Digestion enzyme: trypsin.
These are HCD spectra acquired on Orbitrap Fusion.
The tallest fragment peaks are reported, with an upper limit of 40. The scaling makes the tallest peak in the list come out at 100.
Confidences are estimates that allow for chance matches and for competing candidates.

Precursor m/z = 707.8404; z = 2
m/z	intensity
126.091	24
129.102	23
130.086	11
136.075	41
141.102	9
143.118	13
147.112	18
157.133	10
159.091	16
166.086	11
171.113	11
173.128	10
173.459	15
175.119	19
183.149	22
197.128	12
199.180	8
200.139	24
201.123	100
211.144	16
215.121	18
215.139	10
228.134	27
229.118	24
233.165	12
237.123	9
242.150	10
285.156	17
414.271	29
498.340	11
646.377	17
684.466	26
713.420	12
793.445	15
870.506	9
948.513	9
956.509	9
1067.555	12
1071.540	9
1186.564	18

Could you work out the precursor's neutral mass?
The neutral mass is 1413.666 Da, from (m/z − 1.00728) × 2.

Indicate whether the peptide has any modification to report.
None.

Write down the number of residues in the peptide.
12 residues.

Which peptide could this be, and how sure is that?
1) DIDDYFGLDTLK 0.99

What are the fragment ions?
147.11 -> y1, 646.38 -> y6, 793.45 -> y7, 956.51 -> y8, 1071.54 -> y9, 1186.56 -> y10, 229.12 -> b2, 129.10 -> y1-H2O, 130.09 -> y1-NH3, 201.12 -> a2, 136.08 -> Imm-Y

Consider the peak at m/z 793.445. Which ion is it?
m/z 793.445 is identified as y7, representing the last 7 residues (FGLDTLK), charge 1+.

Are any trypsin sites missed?
No.